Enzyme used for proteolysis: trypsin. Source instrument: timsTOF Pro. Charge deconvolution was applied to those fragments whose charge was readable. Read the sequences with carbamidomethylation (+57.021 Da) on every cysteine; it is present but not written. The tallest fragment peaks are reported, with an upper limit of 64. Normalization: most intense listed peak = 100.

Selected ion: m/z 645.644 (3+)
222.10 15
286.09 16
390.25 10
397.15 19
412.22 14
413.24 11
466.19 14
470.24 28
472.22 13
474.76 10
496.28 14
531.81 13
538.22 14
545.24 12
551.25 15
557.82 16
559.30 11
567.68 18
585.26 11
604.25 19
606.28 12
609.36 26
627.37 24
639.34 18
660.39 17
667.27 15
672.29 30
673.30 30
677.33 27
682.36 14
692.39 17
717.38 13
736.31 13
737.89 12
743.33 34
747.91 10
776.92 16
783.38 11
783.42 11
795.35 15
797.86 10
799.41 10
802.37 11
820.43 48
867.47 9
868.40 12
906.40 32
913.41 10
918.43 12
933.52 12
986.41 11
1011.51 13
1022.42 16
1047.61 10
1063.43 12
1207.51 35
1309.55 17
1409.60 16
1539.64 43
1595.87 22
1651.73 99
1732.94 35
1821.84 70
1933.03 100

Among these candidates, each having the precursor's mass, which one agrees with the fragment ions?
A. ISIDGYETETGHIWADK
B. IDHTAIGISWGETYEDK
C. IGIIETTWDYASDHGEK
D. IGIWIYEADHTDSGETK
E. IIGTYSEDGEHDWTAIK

C

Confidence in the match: confident
Peak identities: y14 (1651.73), y16 (1821.84), y10 (1207.51), y7 (743.33), y8 (906.40), y6 (672.29), y4 (470.24), b6-H2O (609.36), b6 (627.37), y10²⁺ (604.25), y12 (1409.60), y14³⁺ (551.25), b9-H2O (1011.51), y5 (585.26), int(GIIE) (413.24)